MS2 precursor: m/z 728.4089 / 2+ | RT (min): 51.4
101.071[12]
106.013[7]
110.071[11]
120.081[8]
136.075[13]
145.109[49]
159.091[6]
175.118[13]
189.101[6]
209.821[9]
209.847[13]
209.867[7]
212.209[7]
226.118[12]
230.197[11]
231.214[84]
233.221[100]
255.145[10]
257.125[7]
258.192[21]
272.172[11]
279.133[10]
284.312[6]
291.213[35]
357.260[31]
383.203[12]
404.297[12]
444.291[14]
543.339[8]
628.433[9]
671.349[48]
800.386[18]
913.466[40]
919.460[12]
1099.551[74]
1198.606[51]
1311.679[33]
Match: (+144.10)-LVWLESPTNPR, very high, 99%
PTMs: an iTRAQ 4-plex tag on the N-terminus
Formula: C64[13C]3H106N17[15N]O18
Calculated monoisotopic mass: 1454.8003 Da
Intensity explained: 47%
Cleavages seen: 7 of 10
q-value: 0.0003
Measured neutral mass: 1454.803 Da
Order taken from the database: S6-N9
Annotated peaks: 145.109 (tag ion); 159.091 (immonium W); 175.118 (y1); 230.197 (a1); 255.145 (y2-NH3); 258.192 (b1); 272.172 (y2); 357.260 (b2); 543.339 (b3); 671.349 (y6); 800.386 (y7); 913.466 (y8); 1099.551 (y9); 1198.606 (y10)

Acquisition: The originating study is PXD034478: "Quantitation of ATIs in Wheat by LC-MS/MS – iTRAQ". Species in the dataset: Triticum aestivum and Triticum turgidum subsp. durum. The sample: material: wholemeal flour (grain); extract: total extractable protein (50% 1-propanol, Tris-HCl, DTT), tryptic peptides; itraq mix: control cultivar (114, 116) and ATI-silenced line (115, 117). Digestion of the proteins employed trypsin. The instrument was Q Exactive HF.